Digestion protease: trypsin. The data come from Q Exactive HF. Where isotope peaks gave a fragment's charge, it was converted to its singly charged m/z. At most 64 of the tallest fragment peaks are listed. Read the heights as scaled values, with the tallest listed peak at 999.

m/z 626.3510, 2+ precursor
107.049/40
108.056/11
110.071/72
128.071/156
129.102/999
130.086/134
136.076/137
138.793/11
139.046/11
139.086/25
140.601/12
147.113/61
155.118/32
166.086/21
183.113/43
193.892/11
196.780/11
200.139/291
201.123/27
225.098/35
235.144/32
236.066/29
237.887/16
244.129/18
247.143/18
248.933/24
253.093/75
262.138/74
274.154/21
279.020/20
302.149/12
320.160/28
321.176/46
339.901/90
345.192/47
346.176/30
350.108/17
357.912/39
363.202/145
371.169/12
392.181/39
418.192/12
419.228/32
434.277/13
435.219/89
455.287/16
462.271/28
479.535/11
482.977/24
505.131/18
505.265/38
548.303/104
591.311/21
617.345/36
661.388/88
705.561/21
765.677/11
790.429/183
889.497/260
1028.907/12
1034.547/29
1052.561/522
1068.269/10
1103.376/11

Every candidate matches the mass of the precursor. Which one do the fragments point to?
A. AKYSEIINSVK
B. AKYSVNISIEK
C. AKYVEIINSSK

Best fit: C

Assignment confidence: almost certain
Interpreted peaks:
| m/z | ion |
|---|---|
| 129.10 | y1-H2O |
| 1052.56 | y9 |
| 200.14 | b2 |
| 889.50 | y8 |
| 790.43 | y7 |
| 363.20 | b3 |
| 136.08 | imm(Y) |
| 130.09 | y1-NH3 |
| 548.30 | y5 |
| 435.22 | y4 |
| 661.39 | y6 |
| 147.11 | y1 |
| 345.19 | b3-H2O |
| 321.18 | y3 |
| 183.11 | b2-NH3 |
| 392.18 | internal YVE |
| 505.27 | internal YVEI |
| 617.35 | p-H2O 2+ |
| 346.18 | b3-NH3 |
| 1034.55 | y9-H2O |
| 462.27 | b4 |
| 591.31 | b5 |
| 455.29 | internal VEII |
| 434.28 | a4 |
| 418.19 | y4-NH3 |